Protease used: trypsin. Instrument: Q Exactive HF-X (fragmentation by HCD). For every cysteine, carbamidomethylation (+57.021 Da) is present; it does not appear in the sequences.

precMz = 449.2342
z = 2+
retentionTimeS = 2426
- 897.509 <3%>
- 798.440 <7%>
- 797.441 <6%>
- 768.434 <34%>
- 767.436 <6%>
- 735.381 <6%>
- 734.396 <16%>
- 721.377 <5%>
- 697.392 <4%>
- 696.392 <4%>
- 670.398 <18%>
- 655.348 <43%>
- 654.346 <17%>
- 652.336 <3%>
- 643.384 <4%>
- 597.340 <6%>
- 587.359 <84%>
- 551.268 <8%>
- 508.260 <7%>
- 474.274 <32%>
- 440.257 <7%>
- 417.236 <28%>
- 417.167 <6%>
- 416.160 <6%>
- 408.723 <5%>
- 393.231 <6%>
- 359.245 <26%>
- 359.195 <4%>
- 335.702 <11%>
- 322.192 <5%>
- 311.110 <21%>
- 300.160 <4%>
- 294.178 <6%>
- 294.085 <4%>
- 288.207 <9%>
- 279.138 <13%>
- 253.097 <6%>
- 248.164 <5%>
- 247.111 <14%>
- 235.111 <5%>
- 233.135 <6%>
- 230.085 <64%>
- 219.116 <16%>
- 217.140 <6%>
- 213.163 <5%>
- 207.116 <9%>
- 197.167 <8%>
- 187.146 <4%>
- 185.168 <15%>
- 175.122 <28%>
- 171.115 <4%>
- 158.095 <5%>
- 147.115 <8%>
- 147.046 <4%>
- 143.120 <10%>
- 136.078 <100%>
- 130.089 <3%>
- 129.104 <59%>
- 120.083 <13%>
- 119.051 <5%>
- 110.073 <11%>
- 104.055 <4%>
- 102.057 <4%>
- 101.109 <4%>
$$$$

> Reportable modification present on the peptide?
Yes. On the peptide: oxidation on M2.

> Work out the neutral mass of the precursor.
The neutral mass is 896.454 Da, from (m/z − 1.00728) × 2.

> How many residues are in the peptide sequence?
It contains 7 residues.

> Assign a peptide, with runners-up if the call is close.
YM[Oxidation]IDALR
Certainty: 99%

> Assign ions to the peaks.
175.12 is y1, 288.21 is y2, 359.25 is y3, 474.27 is y4, 587.36 is y5, 734.40 is y6, 311.11 is b2, 158.10 is y1-17, 670.40 is y6-64, 247.11 is b2-64, 417.24 is precursor-64^2, 300.16 is int(IDA), 104.06 is imm M, 136.08 is imm Y

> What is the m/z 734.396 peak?
m/z 734.396, ion y6, the last 6 residues (MIDALR), charge 1+.

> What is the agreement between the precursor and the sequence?
The expected m/z is 449.2286, making the error +12.5 ppm.

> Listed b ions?
b2.

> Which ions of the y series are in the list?
y1, y2, y3, y4, y5 and y6.